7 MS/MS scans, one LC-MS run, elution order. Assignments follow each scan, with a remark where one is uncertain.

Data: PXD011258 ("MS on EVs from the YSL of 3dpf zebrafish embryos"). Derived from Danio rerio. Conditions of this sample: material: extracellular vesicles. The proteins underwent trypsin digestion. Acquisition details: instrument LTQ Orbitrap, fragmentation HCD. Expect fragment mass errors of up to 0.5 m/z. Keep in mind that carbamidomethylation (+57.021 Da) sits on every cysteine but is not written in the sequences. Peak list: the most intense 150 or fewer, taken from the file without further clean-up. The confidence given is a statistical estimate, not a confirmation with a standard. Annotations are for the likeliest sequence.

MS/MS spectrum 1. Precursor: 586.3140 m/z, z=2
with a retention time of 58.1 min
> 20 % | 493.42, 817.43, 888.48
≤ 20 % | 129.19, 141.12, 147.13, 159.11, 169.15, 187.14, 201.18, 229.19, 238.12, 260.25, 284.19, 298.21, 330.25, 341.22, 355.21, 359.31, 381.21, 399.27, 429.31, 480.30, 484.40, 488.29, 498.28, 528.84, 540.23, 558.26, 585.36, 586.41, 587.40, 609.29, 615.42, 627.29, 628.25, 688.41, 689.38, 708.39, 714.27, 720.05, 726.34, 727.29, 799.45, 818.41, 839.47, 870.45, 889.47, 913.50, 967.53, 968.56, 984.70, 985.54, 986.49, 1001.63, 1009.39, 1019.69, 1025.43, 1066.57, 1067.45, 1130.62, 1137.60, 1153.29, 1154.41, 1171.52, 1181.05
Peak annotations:
| m/z | ion |
|---|---|
| 493.42 | y9(2+) |
| 888.48 | y8 |
| 817.43 | y7 |
| 985.54 | y9 |
| 169.15 | b2-H2O |
| 159.11 | a2 |
| 688.41 | y6 |
| 889.47 | y8 iso1 |
| 818.41 | y7 iso1 |
| 986.49 | y9 iso1 |
| 147.13 | y1 |
| 187.14 | b2 |
| 260.25 | y2 |
| 284.19 | b3 |
| 689.38 | y6 iso1 |
| 359.31 | y3 |
| 488.29 | y4 |
| 341.22 | y3-H2O |
| 129.19 | y1-H2O |
Proposed peptide: DAPAQ(deam)TVEVLK 0.99
Molecular formula: C51H86N12O19

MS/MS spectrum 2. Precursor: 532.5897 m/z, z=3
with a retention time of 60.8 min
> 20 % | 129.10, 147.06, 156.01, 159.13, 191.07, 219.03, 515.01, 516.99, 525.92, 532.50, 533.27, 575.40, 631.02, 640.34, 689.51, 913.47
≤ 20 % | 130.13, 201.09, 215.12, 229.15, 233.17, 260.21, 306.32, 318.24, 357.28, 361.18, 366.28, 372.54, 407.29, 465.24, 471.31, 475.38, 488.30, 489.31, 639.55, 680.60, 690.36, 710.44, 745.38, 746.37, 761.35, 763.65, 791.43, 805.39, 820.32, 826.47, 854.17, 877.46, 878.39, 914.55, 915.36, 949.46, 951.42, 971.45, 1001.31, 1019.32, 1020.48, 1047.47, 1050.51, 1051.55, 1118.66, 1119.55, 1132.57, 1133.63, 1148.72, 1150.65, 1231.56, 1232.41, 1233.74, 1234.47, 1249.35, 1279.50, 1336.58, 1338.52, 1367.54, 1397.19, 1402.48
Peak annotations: -
Proposed peptide: no confident match

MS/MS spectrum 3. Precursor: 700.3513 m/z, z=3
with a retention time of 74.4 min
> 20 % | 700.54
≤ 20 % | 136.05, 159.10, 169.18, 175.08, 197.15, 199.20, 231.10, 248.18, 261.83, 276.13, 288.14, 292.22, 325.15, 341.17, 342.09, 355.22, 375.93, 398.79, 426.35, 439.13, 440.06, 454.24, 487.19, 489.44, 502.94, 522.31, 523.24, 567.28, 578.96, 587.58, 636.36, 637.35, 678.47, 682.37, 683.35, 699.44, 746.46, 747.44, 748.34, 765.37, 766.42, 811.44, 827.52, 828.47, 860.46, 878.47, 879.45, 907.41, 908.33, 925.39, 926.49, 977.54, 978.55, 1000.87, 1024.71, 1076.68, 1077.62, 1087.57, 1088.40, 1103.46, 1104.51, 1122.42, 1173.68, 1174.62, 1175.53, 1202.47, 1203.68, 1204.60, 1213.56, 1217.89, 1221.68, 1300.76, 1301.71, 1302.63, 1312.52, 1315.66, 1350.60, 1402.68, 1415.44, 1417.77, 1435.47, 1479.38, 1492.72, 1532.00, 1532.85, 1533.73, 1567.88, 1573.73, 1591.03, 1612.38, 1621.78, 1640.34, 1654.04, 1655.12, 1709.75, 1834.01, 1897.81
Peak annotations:
| m/z | ion |
|---|---|
| 878.47 | y7 |
| 765.37 | y6 |
| 136.05 | imm Y |
| 977.54 | y8 |
| 587.58 | y10(2+) |
| 522.31 | y4 |
| 978.55 | y8 iso1 |
| 1173.68 | y10 |
| 636.36 | y5 |
| 175.08 | y1 |
| 682.37 | b5 |
| 248.18 | a2 |
| 261.83 | y4(2+) |
| 860.46 | y7-H2O |
| 925.39 | b8 |
| 502.94 | b9-H2O(2+) |
| 288.14 | y2 |
| 276.13 | b2 |
| 439.13 | b3 |
| 1104.51 | b10-NH3 |
| 747.44 | y6-H2O |
| 489.44 | y8(2+) |
| 567.28 | b4 |
| 1076.68 | y9 |
| 1103.46 | b10-H2O |
| 1202.47 | b11-H2O |
| 1301.71 | y12 |
| 1315.66 | b12-H2O |
Proposed peptide: QFYQDDGAPVVIENPHLR picked at isotope +1 0.99
Molecular formula: C94H140N26O29

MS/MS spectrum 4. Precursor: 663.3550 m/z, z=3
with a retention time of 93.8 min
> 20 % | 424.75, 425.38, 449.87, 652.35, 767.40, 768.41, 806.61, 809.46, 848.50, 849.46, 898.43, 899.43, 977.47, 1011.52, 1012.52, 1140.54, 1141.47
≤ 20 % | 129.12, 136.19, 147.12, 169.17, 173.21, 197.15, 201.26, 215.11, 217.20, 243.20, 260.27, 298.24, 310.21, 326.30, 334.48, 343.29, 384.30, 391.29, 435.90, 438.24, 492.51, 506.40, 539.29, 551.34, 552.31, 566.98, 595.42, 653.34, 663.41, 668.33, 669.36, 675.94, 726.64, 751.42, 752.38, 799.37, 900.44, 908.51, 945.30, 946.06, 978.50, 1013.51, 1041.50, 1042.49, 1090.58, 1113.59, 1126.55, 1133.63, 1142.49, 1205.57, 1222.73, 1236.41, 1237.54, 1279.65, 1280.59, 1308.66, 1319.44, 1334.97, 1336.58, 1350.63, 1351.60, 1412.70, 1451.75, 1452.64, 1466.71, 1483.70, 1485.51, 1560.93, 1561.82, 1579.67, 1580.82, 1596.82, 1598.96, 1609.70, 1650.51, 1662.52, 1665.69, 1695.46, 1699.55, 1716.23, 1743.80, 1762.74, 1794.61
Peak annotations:
| m/z | ion |
|---|---|
| 848.50 | y7 |
| 898.43 | b8 |
| 652.35 | y5 |
| 767.40 | b7 |
| 424.75 | y7(2+) |
| 1011.52 | b9 |
| 1140.54 | b10 |
| 449.87 | b8(2+) |
| 977.47 | y8 |
| 768.41 | b7 iso1 |
| 653.34 | y5 iso1 |
| 945.30 | y16(2+) |
| 551.34 | y4 |
| 978.50 | y8 iso1 |
| 751.42 | y6 |
| 147.12 | y1 |
| 438.24 | y3 |
| 506.40 | b9(2+) |
| 310.21 | y2 |
| 197.15 | b2-H2O |
| 136.19 | imm Y |
| 384.30 | b7(2+) |
| 129.12 | y1-H2O |
| 215.11 | b2 |
| 675.94 | y11(2+) |
| 552.31 | y4 iso1 |
| 1090.58 | y9 |
Proposed peptide: VN(deam)GRPLEMIEPVTLQYK 0.95
Molecular formula: C89H146N22O27S

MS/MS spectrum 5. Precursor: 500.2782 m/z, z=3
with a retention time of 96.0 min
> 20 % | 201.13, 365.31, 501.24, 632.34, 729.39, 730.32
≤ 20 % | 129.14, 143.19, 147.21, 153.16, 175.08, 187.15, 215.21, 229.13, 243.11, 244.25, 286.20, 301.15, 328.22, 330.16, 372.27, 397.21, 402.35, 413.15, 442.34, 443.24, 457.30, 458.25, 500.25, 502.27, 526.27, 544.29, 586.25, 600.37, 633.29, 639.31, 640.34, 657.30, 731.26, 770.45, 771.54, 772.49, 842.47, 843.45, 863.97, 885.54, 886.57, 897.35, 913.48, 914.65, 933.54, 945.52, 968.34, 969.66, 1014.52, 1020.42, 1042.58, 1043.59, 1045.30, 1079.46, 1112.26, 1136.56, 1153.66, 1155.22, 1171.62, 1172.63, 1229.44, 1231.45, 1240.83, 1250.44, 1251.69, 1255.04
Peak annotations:
| m/z | ion |
|---|---|
| 729.39 | y7 |
| 365.31 | y7(2+) |
| 730.32 | y7 iso1 |
| 632.34 | y6 |
| 187.15 | a2 |
| 639.31 | b6-H2O |
| 402.35 | y4 |
| 215.21 | b2 |
| 229.13 | b4(2+) |
| 657.30 | b6 |
| 301.15 | y3 |
| 586.25 | b5 or y11(2+) |
| 770.45 | b7 |
| 633.29 | y6 iso1 |
| 328.22 | b3 |
| 640.34 | b6-H2O iso1 |
| 1042.58 | y10 |
| 129.14 | y1-H2O |
| 147.21 | y1 |
| 913.48 | y9 |
| 1043.59 | y10 iso1 |
| 842.47 | y8 |
| 914.65 | y9 iso1 |
| 1171.62 | y11 |
Proposed peptide: TIIEEAIPMVTGPK 0.99
Molecular formula: C67H115N15O21S

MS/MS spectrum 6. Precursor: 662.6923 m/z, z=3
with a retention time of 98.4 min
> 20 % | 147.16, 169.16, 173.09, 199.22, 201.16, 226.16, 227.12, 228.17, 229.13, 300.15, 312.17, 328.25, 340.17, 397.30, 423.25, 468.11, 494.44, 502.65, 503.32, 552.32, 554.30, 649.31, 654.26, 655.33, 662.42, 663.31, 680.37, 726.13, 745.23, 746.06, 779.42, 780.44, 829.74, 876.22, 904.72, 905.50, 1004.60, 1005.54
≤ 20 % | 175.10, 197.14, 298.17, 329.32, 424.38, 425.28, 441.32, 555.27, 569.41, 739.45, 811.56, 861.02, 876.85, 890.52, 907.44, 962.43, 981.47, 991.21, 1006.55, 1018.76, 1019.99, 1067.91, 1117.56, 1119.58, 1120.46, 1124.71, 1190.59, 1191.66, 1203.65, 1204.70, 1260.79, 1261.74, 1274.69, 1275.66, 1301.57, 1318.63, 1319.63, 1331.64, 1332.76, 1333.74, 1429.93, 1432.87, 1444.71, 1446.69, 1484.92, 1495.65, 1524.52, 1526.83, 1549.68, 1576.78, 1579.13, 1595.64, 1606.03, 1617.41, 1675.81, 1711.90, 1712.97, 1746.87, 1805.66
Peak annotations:
| m/z | ion |
|---|---|
| 227.12 | b2 |
| 300.15 | a3 |
| 1004.60 | y8 |
| 199.22 | a2 |
| 502.65 | y8(2+) |
| 680.37 | y5 |
| 779.42 | y6 |
| 552.32 | y4 |
| 328.25 | b3 |
| 147.16 | y1 |
| 649.31 | b6-H2O |
| 397.30 | a4 |
| 554.30 | b5 |
| 829.74 | y14(2+) |
| 423.25 | y3 |
| 425.28 | b4 |
| 907.44 | y7 |
| 981.47 | b9 |
| 1190.59 | y10 |
| 1119.58 | y9 |
| 890.52 | y7-NH3 |
| 1318.63 | y11 |
| 1301.57 | y11-NH3 |
Proposed peptide: LLTPEIQADPQVQEYLK picked at isotope +1 0.99
Molecular formula: C90H145N21O29

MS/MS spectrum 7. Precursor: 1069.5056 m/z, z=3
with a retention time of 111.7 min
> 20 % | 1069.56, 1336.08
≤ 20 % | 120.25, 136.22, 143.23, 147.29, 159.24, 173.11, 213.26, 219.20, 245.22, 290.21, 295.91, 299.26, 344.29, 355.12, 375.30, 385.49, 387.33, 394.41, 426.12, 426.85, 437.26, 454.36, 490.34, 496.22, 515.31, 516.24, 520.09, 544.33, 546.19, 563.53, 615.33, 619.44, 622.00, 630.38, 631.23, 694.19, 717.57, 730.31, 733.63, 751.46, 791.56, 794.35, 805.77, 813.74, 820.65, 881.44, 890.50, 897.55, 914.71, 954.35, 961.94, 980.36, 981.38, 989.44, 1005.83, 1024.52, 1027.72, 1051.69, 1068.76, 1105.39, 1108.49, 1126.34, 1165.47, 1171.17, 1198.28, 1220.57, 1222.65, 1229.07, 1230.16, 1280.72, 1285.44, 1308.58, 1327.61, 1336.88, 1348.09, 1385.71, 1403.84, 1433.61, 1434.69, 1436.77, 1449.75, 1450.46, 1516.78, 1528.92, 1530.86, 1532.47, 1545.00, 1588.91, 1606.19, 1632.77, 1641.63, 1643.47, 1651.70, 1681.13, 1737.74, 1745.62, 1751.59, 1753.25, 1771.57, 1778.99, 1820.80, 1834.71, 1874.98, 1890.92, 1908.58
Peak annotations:
| m/z | ion |
|---|---|
| 1336.08 | y23(2+) |
| 290.21 | b3 |
| 1385.71 | y24(2+) |
| 1229.07 | y21(2+) |
| 980.36 | b9 |
| 1285.44 | y22(2+) |
| 1222.65 | y11 |
| 1005.83 | y17(2+) |
| 751.46 | y7-H2O |
| 437.26 | b4 |
| 1434.69 | y13 |
| 120.25 | imm F |
| 897.55 | y8 |
| 454.36 | y4 |
| 619.44 | b6-H2O |
| 143.23 | b2 |
| 385.49 | y7(2+) |
| 136.22 | imm Y |
| 1530.86 | b27(2+) |
| 147.29 | y1 |
Proposed peptide: AAFFVTLDDSEQRYEPDN(deam)PIQSLDSYGK 0.40; else AAFFVTLDDSEQRYEPDNPIQ(deam)SLDSYGK 0.20; else AAFFVTLDDSEQRYEPDNPIQSLDSYGK picked at isotope +1 0.15; else AAFFVTLDDSEQ(deam)RYEPDNPIQSLDSYGK 0.10
The 1 Da shift has two readings: isotope or deamidation.